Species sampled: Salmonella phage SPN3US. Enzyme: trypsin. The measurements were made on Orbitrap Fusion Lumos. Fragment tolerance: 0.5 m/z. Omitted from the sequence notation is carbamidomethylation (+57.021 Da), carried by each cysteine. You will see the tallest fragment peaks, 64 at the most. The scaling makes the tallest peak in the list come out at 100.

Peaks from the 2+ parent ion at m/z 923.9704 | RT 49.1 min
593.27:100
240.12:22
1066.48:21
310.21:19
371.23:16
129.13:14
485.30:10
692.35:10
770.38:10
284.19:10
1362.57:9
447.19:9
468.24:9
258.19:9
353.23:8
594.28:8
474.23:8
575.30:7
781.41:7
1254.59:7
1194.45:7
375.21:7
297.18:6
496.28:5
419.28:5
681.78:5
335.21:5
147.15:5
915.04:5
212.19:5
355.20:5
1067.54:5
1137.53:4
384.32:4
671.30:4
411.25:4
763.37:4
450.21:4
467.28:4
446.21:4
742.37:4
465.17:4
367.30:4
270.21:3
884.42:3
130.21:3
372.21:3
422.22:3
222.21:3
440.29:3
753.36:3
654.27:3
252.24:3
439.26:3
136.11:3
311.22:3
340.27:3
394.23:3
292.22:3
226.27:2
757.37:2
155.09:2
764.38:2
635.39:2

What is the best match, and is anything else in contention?
EKINPAGAPNYVPGEYK
Assignment confidence: 0.99
Other candidates: none

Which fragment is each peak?
y1-H2O (129.13); imm Y (136.11); y1 (147.15); b2-H2O (240.12); b2 (258.19); y2-H2O (292.22); y2 (310.21); b3-H2O (353.23); b3 (371.23); b3 iso1 (372.21); y3-NH3 (422.22); y3 (439.26); b4-H2O (467.28); b4-NH3 (468.24); b4 (485.30); y4 (496.28); y5-H2O (575.30); y5 (593.27); y5 iso1 (594.28); b6-H2O (635.39); y13^2 (681.78); y6 or b7-H2O (692.35); b8-H2O (763.37); b8 (781.41); p-H2O^2 (915.04); y9 (1066.48); y9 iso1 (1067.54); b12 (1254.59); y13 (1362.57)

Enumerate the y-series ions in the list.
y1, y2, y3, y4, y5, y9 and y13.

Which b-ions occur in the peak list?
b2, b3, b4, b8 and b12.

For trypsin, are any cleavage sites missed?
Total missed: 1 (after K2).